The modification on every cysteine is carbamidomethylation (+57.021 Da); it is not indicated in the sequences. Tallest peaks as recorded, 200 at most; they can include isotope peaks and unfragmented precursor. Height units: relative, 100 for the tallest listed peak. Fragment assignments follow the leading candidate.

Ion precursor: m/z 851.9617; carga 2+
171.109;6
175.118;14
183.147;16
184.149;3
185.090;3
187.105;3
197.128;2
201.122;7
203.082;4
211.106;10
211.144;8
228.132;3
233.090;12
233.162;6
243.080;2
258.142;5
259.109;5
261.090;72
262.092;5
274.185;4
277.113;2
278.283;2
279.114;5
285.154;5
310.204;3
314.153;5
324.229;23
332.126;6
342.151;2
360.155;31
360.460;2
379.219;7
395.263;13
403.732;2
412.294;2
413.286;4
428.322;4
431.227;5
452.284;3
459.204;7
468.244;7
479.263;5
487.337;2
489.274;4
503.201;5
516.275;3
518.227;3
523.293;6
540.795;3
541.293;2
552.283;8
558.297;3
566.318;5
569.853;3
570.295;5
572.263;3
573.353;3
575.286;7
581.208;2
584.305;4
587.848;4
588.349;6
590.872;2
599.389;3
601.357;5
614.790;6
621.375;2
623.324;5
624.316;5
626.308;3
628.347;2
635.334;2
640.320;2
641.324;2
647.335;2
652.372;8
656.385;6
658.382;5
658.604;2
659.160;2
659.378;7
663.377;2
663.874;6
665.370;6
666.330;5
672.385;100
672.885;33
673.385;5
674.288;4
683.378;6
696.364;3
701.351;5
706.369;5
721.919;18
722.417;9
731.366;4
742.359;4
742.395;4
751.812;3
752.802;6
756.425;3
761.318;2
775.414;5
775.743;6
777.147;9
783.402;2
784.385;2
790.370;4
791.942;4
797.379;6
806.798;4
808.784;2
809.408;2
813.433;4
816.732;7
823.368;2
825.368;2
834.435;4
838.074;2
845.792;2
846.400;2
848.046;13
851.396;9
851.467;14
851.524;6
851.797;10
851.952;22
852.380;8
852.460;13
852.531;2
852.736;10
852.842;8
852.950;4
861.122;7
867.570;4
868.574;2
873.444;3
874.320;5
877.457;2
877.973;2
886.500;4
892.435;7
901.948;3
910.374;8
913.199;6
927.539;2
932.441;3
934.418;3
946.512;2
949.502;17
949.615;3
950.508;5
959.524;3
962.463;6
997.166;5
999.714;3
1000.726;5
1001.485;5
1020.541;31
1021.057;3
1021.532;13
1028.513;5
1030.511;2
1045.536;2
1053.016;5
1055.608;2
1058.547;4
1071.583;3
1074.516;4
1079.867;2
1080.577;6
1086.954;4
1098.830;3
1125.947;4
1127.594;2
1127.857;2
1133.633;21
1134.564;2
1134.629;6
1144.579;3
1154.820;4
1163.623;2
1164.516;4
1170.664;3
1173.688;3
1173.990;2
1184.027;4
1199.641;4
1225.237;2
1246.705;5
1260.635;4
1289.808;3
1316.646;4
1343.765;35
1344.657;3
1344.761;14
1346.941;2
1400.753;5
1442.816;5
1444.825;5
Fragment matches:
- y1 +R, 175.118
- y2 +V, 274.185
- y5 +DVL, 601.357
- y6 +G, 658.382
- y8 +QY, 949.502
- y9 +A, 1020.541
- y10 +I, 1133.633
- y11 +I, 1246.705
- y12 +P, 1343.765
- y12++, 672.385
- y13 +V, 1442.816
- y13++, 721.919
- b2 +EM, 261.090
- b3 +V, 360.155
- b5 +PI, 570.295
- b6 +I, 683.378
- b9 +AQY, 1045.536
- b12 +GDV, 1316.646
- y12-H2O++, 663.377
- y12-NH3++, 663.874
- b2-H2O, 243.080
- b3-H2O, 342.151
- b5-H2O, 552.283
- b6-H2O, 665.370
- b9-NH3, 1028.513
- a2, 233.090
- int(PI-CO), 183.147
- int(VP), 197.128
- int(PI), 211.144
- int(PII), 324.229
- int(PIIA), 395.263
- int(PI-CO) 13C, 184.149
- b2 13C, 262.092
- y12++ 13C, 672.885
- y12++ 13C2, 673.385
- y13++ 13C, 722.417
- y8 13C, 950.508
- y10 13C, 1134.629
- y12 13C, 1344.761
Top hit: EMVPIIAQYGDVLVR, 99%
Elemental formula: C77H127N19O22S; Calculated mass: 1701.9124 Da; Precursor error: -2.1 ppm; Bond coverage: 11 of 14; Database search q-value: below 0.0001; Residues whose order the peaks leave open: E1-M2, Q8-Y9, D11-V12

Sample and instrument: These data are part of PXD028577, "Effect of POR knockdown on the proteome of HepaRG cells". In terms of species, the sample is from Homo sapiens. Conditions of this sample: strain: HepaRG; material: differentiated HepaRG cells; genotype: vector control. The protease here was trypsin. Data were collected on 6550 iFunnel Q-TOF LC/MS.